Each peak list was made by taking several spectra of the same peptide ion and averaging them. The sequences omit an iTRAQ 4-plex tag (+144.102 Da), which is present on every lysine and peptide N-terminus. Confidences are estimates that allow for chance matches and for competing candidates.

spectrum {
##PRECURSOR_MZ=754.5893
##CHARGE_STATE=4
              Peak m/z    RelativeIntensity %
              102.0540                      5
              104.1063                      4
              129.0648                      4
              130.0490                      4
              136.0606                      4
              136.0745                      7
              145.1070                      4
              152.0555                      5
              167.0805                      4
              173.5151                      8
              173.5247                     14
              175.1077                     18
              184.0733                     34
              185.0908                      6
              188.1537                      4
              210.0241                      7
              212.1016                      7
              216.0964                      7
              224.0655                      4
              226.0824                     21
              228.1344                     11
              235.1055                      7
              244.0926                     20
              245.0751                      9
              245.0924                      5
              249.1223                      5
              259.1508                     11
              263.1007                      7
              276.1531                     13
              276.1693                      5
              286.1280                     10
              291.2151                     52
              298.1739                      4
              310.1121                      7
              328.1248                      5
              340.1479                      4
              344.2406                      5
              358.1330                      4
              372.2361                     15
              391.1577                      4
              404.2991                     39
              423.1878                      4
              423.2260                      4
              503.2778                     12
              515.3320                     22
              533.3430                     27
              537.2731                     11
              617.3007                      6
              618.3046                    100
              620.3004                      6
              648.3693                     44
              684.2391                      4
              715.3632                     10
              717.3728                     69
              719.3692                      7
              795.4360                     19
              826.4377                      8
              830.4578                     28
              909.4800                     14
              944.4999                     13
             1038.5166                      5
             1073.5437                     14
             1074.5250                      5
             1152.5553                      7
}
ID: NIMDVLNEFSS(+79.97)SNGMNENFDELK (outside chance, 35%) or NIMDVLNEFS(+79.97)SSNGMNENFDELK (outside chance, 30%) or NIMDVLNEFSSS(+79.97)NGMNENFDELK (outside chance, 30%)
Annotated peaks (top candidate):
618.3046	b4
717.3728	b5
291.2151	y1
648.3693	y4
404.2991	y2
830.4578	b6
533.3430	y3
515.3320	y3-H2O
226.0824	internal-NE-H2O
244.0926	internal-NE
795.4360	y5
372.2361	b2
909.4800	y6
1073.5437	b8
944.4999	b7
503.2778	b3
259.1508	b1
228.1344	internal-LN
245.0751	internal-DE
263.1007	internal-FD
235.1055	internal-FS
216.0964	internal-NE-CO
245.0924	internal-NE isotope
102.0540	imm. E
344.2406	a2
1038.5166	y7
358.1330	internal-NEN
145.1070	whole tag
391.1577	internal-NEF

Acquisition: The sample was prepared from Plasmodium falciparum. The fragments were produced by HCD.